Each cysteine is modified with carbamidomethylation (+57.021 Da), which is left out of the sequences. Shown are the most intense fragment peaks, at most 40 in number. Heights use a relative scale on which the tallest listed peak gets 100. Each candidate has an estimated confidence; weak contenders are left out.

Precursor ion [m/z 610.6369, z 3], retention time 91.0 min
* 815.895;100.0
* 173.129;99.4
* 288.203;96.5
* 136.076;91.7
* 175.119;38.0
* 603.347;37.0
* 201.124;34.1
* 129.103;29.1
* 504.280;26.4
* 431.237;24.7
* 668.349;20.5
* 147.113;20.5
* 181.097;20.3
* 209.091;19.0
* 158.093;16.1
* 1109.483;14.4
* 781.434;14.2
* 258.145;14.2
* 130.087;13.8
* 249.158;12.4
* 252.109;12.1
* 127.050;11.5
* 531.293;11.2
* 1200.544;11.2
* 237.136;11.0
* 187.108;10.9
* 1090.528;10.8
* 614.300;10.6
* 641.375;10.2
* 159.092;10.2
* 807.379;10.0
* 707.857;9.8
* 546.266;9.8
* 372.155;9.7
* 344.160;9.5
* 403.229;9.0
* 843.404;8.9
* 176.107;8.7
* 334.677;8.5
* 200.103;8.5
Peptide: EPYLVHNCGGVVTDLR selected as M+1 [90%]
Molecular formula: C79H125N23O25S
Explained intensity: 57%
Bond coverage: 7 of 15
Residues the ladder does not order: E1-V5, N7-V11
Matched peaks:
136.08 Imm-Y
158.09 y1-NH3
173.13 int VT-CO
175.12 y1
201.12 int VT
209.09 b2-H2O
237.14 int VH
252.11 int HN
288.20 y2
372.16 b3-H2O
403.23 y3
504.28 y4
603.35 y5
614.30 y11²⁺
1090.53 y10
1109.48 b10-H2O

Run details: Species listed for the study: Caenorhabditis elegans and Homo sapiens. The protein sample was treated with trypsin for digestion. The spectra come from Q Exactive HF, and fragmentation was by HCD.